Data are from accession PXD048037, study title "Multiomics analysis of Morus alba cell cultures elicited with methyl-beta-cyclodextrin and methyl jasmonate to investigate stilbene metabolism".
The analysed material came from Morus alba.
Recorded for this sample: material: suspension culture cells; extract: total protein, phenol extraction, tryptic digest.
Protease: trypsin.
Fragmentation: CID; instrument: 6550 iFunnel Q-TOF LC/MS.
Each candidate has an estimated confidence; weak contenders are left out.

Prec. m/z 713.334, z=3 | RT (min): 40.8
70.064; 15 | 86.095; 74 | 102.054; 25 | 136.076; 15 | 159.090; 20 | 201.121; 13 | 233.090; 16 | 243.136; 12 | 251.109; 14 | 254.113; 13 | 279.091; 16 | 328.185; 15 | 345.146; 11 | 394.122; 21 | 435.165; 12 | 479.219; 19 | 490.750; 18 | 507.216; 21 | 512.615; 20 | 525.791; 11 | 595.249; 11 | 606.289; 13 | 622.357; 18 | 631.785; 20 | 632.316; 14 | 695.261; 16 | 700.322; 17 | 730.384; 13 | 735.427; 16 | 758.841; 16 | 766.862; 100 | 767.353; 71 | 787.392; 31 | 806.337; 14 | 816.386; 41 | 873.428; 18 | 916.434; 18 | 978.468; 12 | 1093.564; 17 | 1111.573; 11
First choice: none found